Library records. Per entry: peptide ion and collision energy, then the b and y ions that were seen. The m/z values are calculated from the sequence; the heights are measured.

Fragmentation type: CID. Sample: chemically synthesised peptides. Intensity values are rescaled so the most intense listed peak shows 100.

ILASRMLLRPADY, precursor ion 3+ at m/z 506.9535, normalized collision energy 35
<peaks>
182.081 : 2 = y1
227.175 : 5 = b2
297.108 : 1 = y2
527.831 : 3 = b9 2+
611.324 : 5 = y10 2+
611.876 : 4 = b11 2+
646.843 : 100 = y11 2+
669.390 : 17 = b12 2+
703.385 : 14 = y12 2+
734.383 : 2 = y6
</peaks>

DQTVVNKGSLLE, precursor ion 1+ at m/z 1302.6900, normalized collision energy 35
<peaks>
444.209 : 6 = b4
543.277 : 11 = b5
646.377 : 29 = y6
657.320 : 9 = b6
760.420 : 58 = y7
785.415 : 10 = b7
842.437 : 30 = b8
859.488 : 39 = y8
929.469 : 28 = b9
958.557 : 13 = y9
1042.553 : 58 = b10
1059.604 : 18 = y10
1155.637 : 100 = b11
1187.663 : 70 = y11
</peaks>

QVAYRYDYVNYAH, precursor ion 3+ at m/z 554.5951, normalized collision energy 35
<peaks>
302.148 : 10 = y5 2+
383.680 : 10 = y6 2+
390.177 : 10 = y3
504.220 : 80 = y4
522.725 : 10 = y8 2+
600.775 : 40 = y9 2+
603.289 : 30 = y5
682.307 : 30 = y10 2+
718.336 : 100 = b11 2+
766.352 : 20 = y6
767.360 : 10 = y12 2+
881.379 : 5 = y7
</peaks>

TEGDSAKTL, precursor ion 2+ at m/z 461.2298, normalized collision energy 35
<peaks>
231.098 : 41 = b2
233.150 : 9 = y2
288.119 : 3 = b3
361.245 : 5 = y3
395.682 : 4 = b8 2+
403.146 : 9 = b4
410.706 : 1 = y8 2+
432.282 : 5 = y4
490.178 : 2 = b5
519.314 : 12 = y5
561.215 : 4 = b6
634.341 : 4 = y6
689.310 : 12 = b7
691.362 : 100 = y7
790.358 : 9 = b8
820.405 : 2 = y8
</peaks>

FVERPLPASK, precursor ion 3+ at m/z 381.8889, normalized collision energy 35
<peaks>
234.145 : 1 = y2
247.144 : 33 = b2
266.648 : 4 = b4 2+
305.182 : 3 = y3
306.689 : 3 = y6 2+
315.174 : 4 = b5 2+
371.716 : 14 = b6 2+
384.740 : 11 = y7 2+
402.235 : 24 = y4
449.261 : 73 = y8 2+
499.277 : 100 = b9 2+
532.288 : 3 = b4
612.372 : 3 = y6
742.425 : 4 = b6
</peaks>

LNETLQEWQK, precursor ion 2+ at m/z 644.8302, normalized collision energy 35
<peaks>
228.134 : 23 = b2
275.171 : 9 = y2
357.177 : 21 = b3
458.225 : 16 = b4
461.251 : 41 = y3
531.267 : 6 = y8 2+
571.309 : 28 = b5
588.288 : 18 = y9 2+
590.293 : 77 = y4
699.367 : 22 = b6
718.352 : 100 = y5
828.410 : 16 = b7
831.436 : 61 = y6
932.484 : 73 = y7
1014.489 : 11 = b8
1061.526 : 69 = y8
1142.548 : 26 = b9
1175.569 : 5 = y9
</peaks>

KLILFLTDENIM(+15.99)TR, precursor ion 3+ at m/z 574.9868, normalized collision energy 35
<peaks>
175.119 : 5 = y1
242.186 : 4 = b2
268.647 : 9 = y4 2+
276.167 : 30 = y2
308.215 : 2 = b5 2+
325.668 : 11 = y5 2+
355.270 : 16 = b3
364.757 : 12 = b6 2+
390.189 : 9 = y6 2+
415.281 : 33 = b7 2+
423.202 : 100 = y3
447.703 : 19 = y7 2+
468.354 : 37 = b4
472.794 : 18 = b8 2+
498.227 : 51 = y8 2+
536.286 : 44 = y4
537.316 : 49 = b9 2+
554.769 : 53 = y9 2+
594.337 : 40 = b10 2+
615.423 : 79 = b5
628.303 : 28 = y10 2+
650.329 : 93 = y5
684.845 : 19 = y11 2+
724.397 : 33 = b12 2+
728.507 : 58 = b6
741.387 : 16 = y12 2+
774.921 : 7 = b13 2+
779.372 : 19 = y6
797.929 : 7 = y13 2+
829.555 : 26 = b7
894.399 : 19 = y7
944.582 : 14 = b8
995.446 : 9 = y8
1073.624 : 9 = b9
1187.667 : 14 = b10
</peaks>